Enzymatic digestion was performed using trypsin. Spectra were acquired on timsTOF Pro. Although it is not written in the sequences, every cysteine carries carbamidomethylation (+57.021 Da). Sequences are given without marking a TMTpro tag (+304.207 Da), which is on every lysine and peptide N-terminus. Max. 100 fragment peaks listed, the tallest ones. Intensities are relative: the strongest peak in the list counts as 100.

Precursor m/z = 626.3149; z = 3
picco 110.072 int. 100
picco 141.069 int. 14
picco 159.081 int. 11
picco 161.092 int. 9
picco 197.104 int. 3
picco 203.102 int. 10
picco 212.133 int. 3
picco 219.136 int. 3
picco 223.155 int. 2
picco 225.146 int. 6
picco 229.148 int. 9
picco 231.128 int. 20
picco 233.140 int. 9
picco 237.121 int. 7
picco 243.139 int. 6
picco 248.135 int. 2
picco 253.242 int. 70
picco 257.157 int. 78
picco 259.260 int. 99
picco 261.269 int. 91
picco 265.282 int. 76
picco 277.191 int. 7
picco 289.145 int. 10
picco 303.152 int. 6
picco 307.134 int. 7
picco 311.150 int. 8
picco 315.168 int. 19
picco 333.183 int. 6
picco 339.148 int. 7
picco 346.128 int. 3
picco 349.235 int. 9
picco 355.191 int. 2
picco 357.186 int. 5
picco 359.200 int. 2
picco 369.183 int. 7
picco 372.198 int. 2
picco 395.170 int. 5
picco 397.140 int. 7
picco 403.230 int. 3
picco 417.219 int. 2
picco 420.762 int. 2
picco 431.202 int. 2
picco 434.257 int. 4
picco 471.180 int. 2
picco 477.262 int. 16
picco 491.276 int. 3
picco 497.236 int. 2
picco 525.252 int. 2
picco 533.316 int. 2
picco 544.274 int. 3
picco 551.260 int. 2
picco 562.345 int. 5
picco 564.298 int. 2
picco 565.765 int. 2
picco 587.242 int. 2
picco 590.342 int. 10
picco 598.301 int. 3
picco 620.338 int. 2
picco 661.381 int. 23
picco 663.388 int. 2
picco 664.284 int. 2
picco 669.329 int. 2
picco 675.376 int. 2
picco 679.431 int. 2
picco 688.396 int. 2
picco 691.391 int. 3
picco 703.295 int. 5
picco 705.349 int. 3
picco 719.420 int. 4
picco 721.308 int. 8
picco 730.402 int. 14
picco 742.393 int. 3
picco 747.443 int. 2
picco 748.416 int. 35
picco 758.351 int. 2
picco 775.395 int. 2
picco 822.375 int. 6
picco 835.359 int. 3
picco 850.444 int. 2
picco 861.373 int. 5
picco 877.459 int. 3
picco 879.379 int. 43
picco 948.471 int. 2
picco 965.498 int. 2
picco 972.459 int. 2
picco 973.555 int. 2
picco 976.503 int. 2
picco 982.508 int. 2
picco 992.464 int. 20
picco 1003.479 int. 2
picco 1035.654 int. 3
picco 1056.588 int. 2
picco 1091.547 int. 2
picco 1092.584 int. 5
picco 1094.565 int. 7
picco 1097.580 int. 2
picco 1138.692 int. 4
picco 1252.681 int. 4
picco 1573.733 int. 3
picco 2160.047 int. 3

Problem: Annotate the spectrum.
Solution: 110.072: immonium H; 879.379: y9; 748.416: b5; 661.381: b4; 992.464: y10; 477.262: b2; 730.402: b5-H2O; 590.342: b3; 721.308: y7; 562.345: a3; 861.373: y9-H2O; 703.295: y7-H2O; 664.284: y6; 758.351: y15²⁺

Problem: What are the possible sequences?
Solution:
1. GDLASHLGTGGSEESR | almost certain

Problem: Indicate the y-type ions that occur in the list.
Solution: y6, y7, y9, y10 and y15.

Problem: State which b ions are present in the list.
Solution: b2, b3, b4 and b5.